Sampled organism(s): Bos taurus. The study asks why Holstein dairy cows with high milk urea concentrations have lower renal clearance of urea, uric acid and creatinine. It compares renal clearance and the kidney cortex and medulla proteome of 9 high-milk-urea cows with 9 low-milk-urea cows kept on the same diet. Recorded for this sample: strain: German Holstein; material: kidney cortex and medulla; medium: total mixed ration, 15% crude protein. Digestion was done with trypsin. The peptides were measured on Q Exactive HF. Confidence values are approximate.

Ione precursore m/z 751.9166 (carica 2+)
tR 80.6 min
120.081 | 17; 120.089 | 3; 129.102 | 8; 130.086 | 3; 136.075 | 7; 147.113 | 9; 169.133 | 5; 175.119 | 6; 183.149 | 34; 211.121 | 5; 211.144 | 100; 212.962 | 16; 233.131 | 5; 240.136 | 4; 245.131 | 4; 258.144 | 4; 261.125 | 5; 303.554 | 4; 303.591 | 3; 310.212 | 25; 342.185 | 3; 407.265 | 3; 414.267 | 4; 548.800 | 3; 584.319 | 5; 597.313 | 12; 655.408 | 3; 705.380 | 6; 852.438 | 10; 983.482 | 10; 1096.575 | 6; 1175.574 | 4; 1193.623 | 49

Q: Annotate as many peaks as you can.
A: y1 +K at 147.113; y7 at 705.380; y8 +F at 852.438; y9 +M at 983.482; y10 +L at 1096.575; y11 +P at 1193.623; y11 2+ at 597.313; b2 +PL at 211.144; b3 +V at 310.212; b4 +P at 407.265; y1-H2O at 129.102; y1-NH3 at 130.086; y2-H2O at 258.144; a2 at 183.149; int(LM) at 245.131; int(PLM) at 342.185; Imm-F at 120.081

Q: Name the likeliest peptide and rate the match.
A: PLVPLMFGSLTAEK (0.99)

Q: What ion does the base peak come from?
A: m/z 211.144 is due to b2, that is, the first 2 residues (PL), charge 1+.